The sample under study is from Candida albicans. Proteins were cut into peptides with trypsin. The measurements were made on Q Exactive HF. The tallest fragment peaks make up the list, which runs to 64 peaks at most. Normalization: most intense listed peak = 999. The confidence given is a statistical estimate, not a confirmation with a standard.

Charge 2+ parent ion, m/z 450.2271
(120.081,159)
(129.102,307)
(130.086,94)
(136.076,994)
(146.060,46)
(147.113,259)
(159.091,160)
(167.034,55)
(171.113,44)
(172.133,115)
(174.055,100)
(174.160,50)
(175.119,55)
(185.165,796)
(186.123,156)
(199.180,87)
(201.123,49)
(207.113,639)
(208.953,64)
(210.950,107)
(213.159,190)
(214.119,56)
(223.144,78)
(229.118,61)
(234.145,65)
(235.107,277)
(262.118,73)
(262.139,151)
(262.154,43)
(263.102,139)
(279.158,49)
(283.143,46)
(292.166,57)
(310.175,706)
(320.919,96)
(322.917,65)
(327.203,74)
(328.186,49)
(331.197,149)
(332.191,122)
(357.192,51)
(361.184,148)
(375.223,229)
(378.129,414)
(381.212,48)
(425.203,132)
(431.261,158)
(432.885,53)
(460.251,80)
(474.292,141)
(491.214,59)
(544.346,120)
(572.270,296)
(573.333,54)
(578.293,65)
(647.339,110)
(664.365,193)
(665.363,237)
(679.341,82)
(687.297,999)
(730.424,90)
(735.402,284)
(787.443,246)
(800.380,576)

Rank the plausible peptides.
VLDFDYK (prob. 0.99)

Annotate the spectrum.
[(147.113, "y1"), (310.175, "y2"), (425.203, "y3"), (572.270, "y4"), (687.297, "y5"), (800.380, "y6"), (213.159, "b2"), (328.186, "b3"), (129.102, "y1-H2O"), (130.086, "y1-NH3"), (292.166, "y2-H2O"), (185.165, "a2"), (201.123, "LD-CO internal"), (229.118, "LD internal"), (235.107, "DF-CO internal"), (263.102, "DF internal"), (378.129, "DFD internal"), (491.214, "LDFD internal"), (120.081, "imm. F"), (136.076, "imm. Y")]

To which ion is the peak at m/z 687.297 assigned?
m/z 687.297 is identified as y5, representing the last 5 residues (DFDYK), charge 1+.

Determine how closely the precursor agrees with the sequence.
From the calculated m/z, 450.2291, an error of -4.4 ppm follows.

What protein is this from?
Hydroxymethylglutaryl-CoA synthase (ERG13, A0A1D8PTW6), residues 385 to 391.